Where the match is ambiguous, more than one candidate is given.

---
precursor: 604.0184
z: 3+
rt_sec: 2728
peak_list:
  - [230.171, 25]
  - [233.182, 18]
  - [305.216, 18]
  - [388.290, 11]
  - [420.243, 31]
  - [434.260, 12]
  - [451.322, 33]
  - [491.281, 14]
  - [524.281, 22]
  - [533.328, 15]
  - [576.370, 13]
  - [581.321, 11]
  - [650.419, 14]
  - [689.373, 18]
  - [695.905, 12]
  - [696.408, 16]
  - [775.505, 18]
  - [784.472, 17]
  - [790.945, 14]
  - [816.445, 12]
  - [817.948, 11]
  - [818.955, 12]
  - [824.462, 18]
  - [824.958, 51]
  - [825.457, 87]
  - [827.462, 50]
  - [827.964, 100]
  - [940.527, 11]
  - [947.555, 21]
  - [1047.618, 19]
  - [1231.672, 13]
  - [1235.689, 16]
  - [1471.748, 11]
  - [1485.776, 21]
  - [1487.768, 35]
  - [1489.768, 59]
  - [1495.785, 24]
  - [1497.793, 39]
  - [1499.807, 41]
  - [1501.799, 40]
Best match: (+304.21)-DLSSRPAEAQK(+304.21) - 99%
Molecular formula: C65[13C]14H134N18[15N]4O25
Theoretical neutral mass: 1809.0242 Da
Backbone bonds with an ion: 6 of 10
From protein: Phostensin (Ppp1r18, Q8BQ30)
Organism: Mus musculus
Stretches of unproven order: S3-R5, P6-E8
Explained peaks: 305.22 = tag ion | 420.24 = b1 | 451.32 = y1 | 533.33 = b2 | 650.42 = y3 | 695.91 = y10^2 | 696.41 = y10^2 M+1 | 947.56 = y6 | 1231.67 = b9

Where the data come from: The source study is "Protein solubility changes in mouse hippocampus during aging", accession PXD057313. In terms of species, the sample is from Mus musculus. The study examines how protein solubility changes in the mouse hippocampus during aging, profiling soluble and insoluble protein fractions. Samples from different ages and fractions were labelled with 18-plex TMT, pooled, and fractionated by basic pH reverse phase chromatography, so each run holds all conditions. Recorded for this sample: run type: fraction series; material: hippocampus; fraction: 40. Proteolysis was carried out with trypsin. Mass spectrometer: Orbitrap Exploris 480. Fragmentation method: HCD.